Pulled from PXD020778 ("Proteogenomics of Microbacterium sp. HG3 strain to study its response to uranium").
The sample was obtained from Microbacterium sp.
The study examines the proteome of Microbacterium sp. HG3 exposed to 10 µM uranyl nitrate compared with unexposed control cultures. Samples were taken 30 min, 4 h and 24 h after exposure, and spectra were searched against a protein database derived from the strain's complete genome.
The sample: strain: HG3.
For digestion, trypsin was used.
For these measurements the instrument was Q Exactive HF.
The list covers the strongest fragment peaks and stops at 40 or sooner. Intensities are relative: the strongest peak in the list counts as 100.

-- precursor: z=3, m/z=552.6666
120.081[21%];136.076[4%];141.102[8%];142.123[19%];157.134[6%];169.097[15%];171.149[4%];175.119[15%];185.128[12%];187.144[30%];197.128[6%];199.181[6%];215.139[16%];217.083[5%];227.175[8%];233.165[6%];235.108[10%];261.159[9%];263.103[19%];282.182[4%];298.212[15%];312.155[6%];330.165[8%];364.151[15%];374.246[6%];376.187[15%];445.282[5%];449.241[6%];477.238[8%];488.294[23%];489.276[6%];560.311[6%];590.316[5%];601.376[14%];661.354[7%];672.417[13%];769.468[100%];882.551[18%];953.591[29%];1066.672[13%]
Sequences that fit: {"ITDFLLALPAIGAGKR": 0.99}
Chemical formula: C77H130N20O20
Calculated monoisotopic mass: 1654.9770 Da
Error: +0.6 ppm
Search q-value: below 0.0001
From protein: Guanylate kinase (gmk, A0AAJ5VEB2)
Position in protein: 61-76
Stretches of unproven order: I1-T2, G12-K15
What each peak is: 120.081 imm(F), 141.102 internal PA-CO, 157.134 internal LA-CO, 169.097 internal PA, 175.119 y1, 185.128 internal LA, 187.144 a2, 197.128 b2-H2O, 199.181 internal LL-CO, 215.139 b2, 217.083 internal TD, 227.175 internal LL, 233.165 internal FL-CO, 235.108 internal DF-CO, 261.159 internal FL, 263.103 internal DF, 282.182 internal ALP, 298.212 internal LLA, 312.155 b3-H2O, 330.165 b3, 364.151 internal TDF, 374.246 internal FLL, 376.187 internal DFL, 445.282 internal FLLA, 449.241 a4, 477.238 b4, 488.294 y5, 590.316 b5, 601.376 y6, 672.417 y7, 769.468 y8, 882.551 y9, 953.591 y10, 1066.672 y11